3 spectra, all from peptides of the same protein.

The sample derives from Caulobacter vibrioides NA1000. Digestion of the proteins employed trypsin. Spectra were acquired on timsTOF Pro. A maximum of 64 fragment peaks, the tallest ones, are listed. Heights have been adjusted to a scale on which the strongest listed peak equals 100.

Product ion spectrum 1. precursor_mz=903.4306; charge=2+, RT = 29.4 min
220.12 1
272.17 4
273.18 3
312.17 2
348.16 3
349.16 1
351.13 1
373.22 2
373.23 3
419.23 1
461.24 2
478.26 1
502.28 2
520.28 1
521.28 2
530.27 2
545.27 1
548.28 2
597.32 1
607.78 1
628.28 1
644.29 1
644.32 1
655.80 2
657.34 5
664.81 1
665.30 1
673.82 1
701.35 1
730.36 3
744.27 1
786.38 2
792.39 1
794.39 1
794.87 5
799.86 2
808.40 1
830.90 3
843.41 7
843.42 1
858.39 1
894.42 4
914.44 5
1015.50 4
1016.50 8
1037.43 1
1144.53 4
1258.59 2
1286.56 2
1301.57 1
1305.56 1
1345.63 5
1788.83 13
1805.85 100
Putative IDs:
#1 FAELSNETAGEHFTPR [near certain]
Explained peaks: 272.17 -> y2, 373.22 -> y3, 520.28 -> y4, 657.34 -> y5, 786.38 -> y6, 843.41 -> y7, 914.44 -> y8, 1015.50 -> y9, 1144.53 -> y10, 1258.59 -> y11, 1345.63 -> y12, 794.39 -> y14++, 348.16 -> b3, 461.24 -> b4, 548.28 -> b5, 1286.56 -> b12, 502.28 -> y4-H2O, 664.81 -> y12-NH3++, 530.27 -> b5-H2O, 894.42 -> precursor-H2O++, 1805.85 -> precursor

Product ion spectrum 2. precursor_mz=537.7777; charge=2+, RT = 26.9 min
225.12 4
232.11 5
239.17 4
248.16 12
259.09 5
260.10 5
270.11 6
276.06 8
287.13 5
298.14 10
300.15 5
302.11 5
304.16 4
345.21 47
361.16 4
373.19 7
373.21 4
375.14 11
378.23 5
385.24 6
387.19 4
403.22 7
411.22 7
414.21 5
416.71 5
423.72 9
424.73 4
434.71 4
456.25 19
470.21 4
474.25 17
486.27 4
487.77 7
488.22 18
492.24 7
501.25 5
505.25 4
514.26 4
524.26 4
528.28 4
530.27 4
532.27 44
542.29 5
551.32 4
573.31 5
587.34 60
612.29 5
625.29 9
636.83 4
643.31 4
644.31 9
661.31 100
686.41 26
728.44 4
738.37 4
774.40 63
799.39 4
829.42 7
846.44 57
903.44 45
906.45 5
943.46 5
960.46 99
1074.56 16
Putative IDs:
#1 LDC[Carbamidomethyl]VLEPTK [near certain]
Explained peaks: 248.16 -> y2, 345.21 -> y3, 474.25 -> y4, 587.34 -> y5, 686.41 -> y6, 846.44 -> y7, 423.72 -> y7++, 488.22 -> b4, 456.25 -> y4-H2O, 829.42 -> y7-NH3, 943.46 -> y8-H2O, 361.16 -> a3, 373.19 -> internal-C[Carbamidomethyl]VL
Likely co-fragmented peptide: LGELEEVER, charge 2, m/z 537.28; its peaks: 300.15 -> b3, 532.27 -> y4, 661.31 -> y5, 774.40 -> y6, 903.44 -> y7, 960.46 -> y8

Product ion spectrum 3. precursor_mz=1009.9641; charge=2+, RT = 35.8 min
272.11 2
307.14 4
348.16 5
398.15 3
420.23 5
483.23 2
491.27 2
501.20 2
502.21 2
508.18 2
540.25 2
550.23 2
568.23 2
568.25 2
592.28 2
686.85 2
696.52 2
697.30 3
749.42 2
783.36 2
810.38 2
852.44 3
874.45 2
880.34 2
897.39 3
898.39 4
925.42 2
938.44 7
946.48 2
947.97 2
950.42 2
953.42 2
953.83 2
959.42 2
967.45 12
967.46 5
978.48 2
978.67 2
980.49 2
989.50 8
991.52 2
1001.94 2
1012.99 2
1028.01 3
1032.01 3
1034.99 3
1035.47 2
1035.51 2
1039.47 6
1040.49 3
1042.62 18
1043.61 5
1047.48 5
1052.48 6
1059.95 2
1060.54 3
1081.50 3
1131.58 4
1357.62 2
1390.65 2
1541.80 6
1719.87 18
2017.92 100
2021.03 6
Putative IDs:
#1 LSM[Oxidation]YGQELNPESYAIC[Carbamidomethyl]K [near certain]
Explained peaks: 307.14 -> y2, 420.23 -> y3, 491.27 -> y4, 967.45 -> y8, 1081.50 -> y9, 953.42 -> y16++, 348.16 -> b3, 568.25 -> b5, 938.44 -> b8, 1052.48 -> b9, 950.42 -> y8-NH3, 550.23 -> b5-H2O, 540.25 -> a5

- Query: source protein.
  site-specific DNA-methyltransferase (adenine-specific) (CCNA_00656, A0A0H3C6A9).

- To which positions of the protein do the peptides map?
  LDCVLEPTK (39-47), FAELSNETAGEHFTPR (164-179), LSMYGQELNPESYAICK (233-249).

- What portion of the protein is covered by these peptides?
  They account for 42 of the protein's 611 residues (7%).